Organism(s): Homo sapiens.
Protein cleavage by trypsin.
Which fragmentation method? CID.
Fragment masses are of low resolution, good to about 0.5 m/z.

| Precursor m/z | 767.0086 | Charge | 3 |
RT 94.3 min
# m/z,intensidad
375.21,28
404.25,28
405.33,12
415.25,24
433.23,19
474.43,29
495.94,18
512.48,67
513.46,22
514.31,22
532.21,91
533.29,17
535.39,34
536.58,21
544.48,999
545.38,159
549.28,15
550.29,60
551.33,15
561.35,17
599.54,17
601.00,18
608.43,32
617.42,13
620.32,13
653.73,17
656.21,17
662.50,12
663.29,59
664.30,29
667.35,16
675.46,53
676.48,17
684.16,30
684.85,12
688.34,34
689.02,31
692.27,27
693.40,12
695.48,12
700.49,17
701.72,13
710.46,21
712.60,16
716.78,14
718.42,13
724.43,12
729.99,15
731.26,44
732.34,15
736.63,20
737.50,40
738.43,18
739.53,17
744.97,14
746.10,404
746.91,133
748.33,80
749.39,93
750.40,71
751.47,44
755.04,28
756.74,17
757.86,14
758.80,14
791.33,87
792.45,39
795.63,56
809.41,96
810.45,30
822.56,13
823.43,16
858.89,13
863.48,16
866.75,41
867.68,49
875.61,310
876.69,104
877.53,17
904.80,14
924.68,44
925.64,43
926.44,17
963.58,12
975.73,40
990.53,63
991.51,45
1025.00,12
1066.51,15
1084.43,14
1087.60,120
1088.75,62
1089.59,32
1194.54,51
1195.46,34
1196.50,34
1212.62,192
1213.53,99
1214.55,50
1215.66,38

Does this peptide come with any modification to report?
Yes. Reportable: carbamidomethylation on C6, carbamidomethylation on C9 and oxidation on M14.

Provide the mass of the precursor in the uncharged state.
Applying (m/z − 1.00728) × 3 yields 2298.004 Da.

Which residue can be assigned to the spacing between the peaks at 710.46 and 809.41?
A residue mass of 99.07, that of valine (V), matches the observed gap of 98.95.

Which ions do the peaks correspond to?
375.21 [y3 +SLR]; 474.43 [y4 +V]; 675.46 [y6 +NS]; 990.53 [y9 +PAM[Oxidation]]; 1087.60 [y10 +P]; 544.48 [y10++]; 608.43 [y11++ +Q]; 688.34 [y12++ +C[Carbamidomethyl]]; 746.10 [y13++ +D]; 795.63 [y14++ +V]; 875.61 [y15++ +C[Carbamidomethyl]]; 975.73 [y17++ +TV]; 550.29 [b5]; 710.46 [b6 +C[Carbamidomethyl]]; 809.41 [b7 +V]; 1212.62 [b10 +DC[Carbamidomethyl]Q]; 532.21 [b5-H2O]; 692.27 [b6-H2O]; 791.33 [b7-H2O]; 1194.54 [b10-H2O]; 533.29 [b5-H2O isotope]; 551.33 [b5 isotope]; 676.48 [y6 isotope]; 693.40 [b6-H2O isotope]; 792.45 [b7-H2O isotope]; 810.45 [b7 isotope]; 991.51 [y9 isotope]; 1088.75 [y10 isotope]; 1213.53 [b10 isotope]

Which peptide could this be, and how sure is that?
EGYTVC[Carbamidomethyl]VDC[Carbamidomethyl]QPPAM[Oxidation]NSVSLR (secure, 99%)

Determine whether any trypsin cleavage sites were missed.
None present.

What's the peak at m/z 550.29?
m/z 550.29 = b5; the first 5 residues (EGYTV), charge 1+.

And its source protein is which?
Somatomedin-B and thrombospondin type-1 domain-containing protein (SBSPON, Q8IVN8), residues 197 to 216.